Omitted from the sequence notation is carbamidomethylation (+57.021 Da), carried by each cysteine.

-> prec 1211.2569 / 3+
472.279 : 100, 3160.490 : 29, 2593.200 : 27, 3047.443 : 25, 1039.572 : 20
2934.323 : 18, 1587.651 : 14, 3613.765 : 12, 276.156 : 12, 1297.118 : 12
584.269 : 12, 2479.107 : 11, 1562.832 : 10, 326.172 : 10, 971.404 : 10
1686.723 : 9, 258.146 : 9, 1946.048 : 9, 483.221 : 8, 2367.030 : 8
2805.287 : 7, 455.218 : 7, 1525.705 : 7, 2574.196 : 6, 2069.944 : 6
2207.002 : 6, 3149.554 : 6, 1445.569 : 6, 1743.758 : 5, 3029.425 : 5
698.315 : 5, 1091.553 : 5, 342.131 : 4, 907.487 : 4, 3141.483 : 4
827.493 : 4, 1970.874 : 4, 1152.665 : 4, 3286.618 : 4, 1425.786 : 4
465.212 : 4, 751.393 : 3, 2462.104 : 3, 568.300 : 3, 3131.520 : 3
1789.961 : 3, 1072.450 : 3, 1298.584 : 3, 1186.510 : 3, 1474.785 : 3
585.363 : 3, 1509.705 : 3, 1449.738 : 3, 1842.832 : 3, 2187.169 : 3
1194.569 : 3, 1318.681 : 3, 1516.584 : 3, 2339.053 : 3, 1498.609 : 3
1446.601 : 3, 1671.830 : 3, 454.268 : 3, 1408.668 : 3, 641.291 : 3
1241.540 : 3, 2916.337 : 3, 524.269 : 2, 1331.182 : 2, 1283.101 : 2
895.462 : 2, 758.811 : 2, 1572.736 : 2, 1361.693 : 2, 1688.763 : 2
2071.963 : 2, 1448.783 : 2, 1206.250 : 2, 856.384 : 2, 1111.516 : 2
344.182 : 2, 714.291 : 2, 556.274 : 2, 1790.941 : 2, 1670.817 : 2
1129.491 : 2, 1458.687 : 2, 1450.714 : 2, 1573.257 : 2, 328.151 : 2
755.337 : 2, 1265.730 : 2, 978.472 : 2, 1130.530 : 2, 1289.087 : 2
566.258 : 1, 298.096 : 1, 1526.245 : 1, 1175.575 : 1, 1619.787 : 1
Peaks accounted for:
y2 +EK	276.156
y4 +PV	472.279
y5 +I	585.363
y7 +EL	827.493
y9 +PD	1039.572
y10 +L	1152.665
y11 +L	1265.730
y12 +C	1425.786
y13 +H	1562.832
y16 +GAV	1789.961
y18 +GV	1946.048
y21 +AAV	2187.169
y27++	1331.182
y33	3149.554
y34 +H	3286.618
b4	483.221
b5 +T	584.269
b6 +G	641.291
b7 +G	698.315
b8 +G	755.337
b9 +T	856.384
b10 +D	971.404
b11 +T	1072.450
b12 +G	1129.491
b13 +G	1186.510
b16 +GSD	1445.569
b17++ +A	758.811
b18 +A	1587.651
b19 +V	1686.723
b20 +G	1743.758
b21 +V	1842.832
b23 +GA	1970.874
b24 +V	2069.944
b25 +H	2207.002
b26 +C	2367.030
b28 +LL	2593.200
b28++	1297.118
b30 +PD	2805.287
b31 +E	2934.323
b32 +L	3047.443
b33 +I	3160.490
y2-H2O	258.146
y4-H2O	454.268
y33-H2O	3131.520
b3-H2O	328.151
b4-H2O	465.212
b5-H2O	566.258
b16-H2O++	714.291
b17-H2O	1498.609
b27-H2O	2462.104
b31-H2O	2916.337
b32-H2O	3029.425
a5	556.274
a26	2339.053
internal HC	298.096
internal LPD	326.172
internal PDE	342.131
internal LPDE	455.218
internal HCLL	524.269
internal PDELI	568.300
Peptide call: (ac)-TTTHTGGGTDTGGGSDAAVGVGAVHCLLPDELIPVEK
Est. probability: 99%
Molecular formula: C153H247N43O57S | Calculated mass: 3630.7472 Da | Error: +0.5 ppm | Explained intensity: 80% | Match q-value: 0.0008 | From protein: 3-oxoacyl-[acyl-carrier-protein] synthase 3 (fabH1, A0ABY3YY91) | Residues: 2-38 | Measured neutral mass: 3630.749 Da | Residues whose order the peaks leave open: T1-T3, G14-D16, G22-A23, P29-D30, P34-V35, E36-K37

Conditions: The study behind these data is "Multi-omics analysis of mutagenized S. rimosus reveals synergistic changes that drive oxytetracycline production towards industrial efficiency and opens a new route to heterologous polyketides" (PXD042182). The biological material was derived from Streptomyces rimosus subsp. rimosus. Recorded for this sample: material: cells. Protease: trypsin. Instrument used: Q Exactive HF. These are deconvoluted peaks, so an ion of higher charge, the precursor included, can appear at its 1+ m/z.